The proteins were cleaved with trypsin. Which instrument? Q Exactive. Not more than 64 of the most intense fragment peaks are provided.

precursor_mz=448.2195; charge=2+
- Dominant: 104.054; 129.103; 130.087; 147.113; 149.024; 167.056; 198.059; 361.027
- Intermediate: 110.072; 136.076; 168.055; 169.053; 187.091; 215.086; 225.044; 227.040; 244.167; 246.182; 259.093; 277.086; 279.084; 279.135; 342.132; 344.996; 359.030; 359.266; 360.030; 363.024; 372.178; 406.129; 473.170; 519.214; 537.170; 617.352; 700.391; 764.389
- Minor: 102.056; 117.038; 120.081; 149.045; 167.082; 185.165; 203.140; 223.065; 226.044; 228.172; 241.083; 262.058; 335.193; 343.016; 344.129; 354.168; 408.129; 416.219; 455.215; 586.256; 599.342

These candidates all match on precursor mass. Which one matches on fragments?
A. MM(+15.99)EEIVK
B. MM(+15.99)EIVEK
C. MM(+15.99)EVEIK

Option A.

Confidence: strong, 95%
Other candidates: M(+15.99)MEEIVK: very weak, 5%
Ions assigned for the first candidate: {"102.056": "imm E", "104.054": "imm M", "129.103": "y1-H2O", "130.087": "y1-NH3", "147.113": "y1", "215.086": "b2-CH4SO", "228.172": "y2-H2O", "246.182": "y2", "279.084": "b2", "344.129": "b3-CH4SO", "354.168": "int. EEI-H2O", "359.266": "y3", "372.178": "int. EEI", "406.129": "int. M(+15.99)EE", "408.129": "b3", "416.219": "parent-CH4SO(2+)", "473.170": "b4-CH4SO", "519.214": "int. M(+15.99)EEI", "537.170": "b4", "586.256": "b5-CH4SO", "599.342": "y5-H2O", "617.352": "y5", "700.391": "y6-CH4SO", "764.389": "y6"}